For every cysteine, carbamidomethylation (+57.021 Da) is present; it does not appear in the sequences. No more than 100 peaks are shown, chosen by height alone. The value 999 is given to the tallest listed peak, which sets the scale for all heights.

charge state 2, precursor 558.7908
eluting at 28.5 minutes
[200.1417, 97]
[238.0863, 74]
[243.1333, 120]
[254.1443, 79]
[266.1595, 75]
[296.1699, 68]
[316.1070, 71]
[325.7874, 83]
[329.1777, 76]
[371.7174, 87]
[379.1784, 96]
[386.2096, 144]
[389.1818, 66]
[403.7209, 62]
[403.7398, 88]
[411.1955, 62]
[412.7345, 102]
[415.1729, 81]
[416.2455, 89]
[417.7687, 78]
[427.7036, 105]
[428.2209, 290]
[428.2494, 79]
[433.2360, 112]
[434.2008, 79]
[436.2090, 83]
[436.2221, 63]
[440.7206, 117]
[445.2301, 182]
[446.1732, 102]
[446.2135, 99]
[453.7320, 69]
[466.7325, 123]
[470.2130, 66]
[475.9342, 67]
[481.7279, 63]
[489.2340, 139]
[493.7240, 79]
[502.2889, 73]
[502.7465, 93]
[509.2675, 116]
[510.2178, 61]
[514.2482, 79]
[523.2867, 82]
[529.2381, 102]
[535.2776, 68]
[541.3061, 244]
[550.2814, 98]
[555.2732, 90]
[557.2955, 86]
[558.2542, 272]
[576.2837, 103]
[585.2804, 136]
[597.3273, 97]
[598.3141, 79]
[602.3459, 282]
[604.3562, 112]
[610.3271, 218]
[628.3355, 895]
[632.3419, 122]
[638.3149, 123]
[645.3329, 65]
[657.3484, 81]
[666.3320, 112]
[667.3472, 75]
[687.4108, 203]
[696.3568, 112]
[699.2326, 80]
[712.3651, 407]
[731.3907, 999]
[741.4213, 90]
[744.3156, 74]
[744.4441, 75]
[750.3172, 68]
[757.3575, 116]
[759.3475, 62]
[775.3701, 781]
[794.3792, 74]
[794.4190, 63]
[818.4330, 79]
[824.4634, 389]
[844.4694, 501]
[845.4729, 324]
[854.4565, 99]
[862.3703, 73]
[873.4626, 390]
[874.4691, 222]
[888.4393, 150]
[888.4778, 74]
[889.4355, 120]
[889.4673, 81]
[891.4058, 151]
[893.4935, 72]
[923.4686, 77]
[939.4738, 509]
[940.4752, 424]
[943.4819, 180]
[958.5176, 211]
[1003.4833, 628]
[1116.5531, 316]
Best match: IDLM(+15.99)SISGHK (confidence 0.90)
Modifications: oxidation on M4
Formula: C47H81N13O16S
Precursor mass error: +2.3 ppm
Matched intensity: 24%
Backbone bonds with an ion: 5 of 9
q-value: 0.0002
Source protein: Cysteine desulfurase (NFS1, A5PKG4)
Neutral mass: 1115.567 Da
Stretches of unproven order: D2-L3, S7-K10
Assigned peaks:
266.1595 y2-H2O
379.1784 y7-H2O++
411.1955 y4-NH3
428.2209 y4
436.2221 y8-NH3++
489.2340 b4
493.7240 y9-NH3++
523.2867 y5-H2O
541.3061 y5
550.2814 precursor-NH3++
610.3271 y6-H2O
628.3355 y6
757.3575 y7-H2O
775.3701 y7
1003.4833 y9
Looks chimeric with: SANIEAVDVAK (2+), giving y6 602.3459, y7 731.3907, y8 844.4694, y9 958.5176

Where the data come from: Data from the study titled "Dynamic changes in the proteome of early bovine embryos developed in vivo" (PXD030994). Species of origin: Bos taurus. The sample: strain: Holstein (donor dams); material: pooled embryos; setting: developed in vivo; time: blastocyst. Cleaved with trypsin. Data acquired on timsTOF Pro.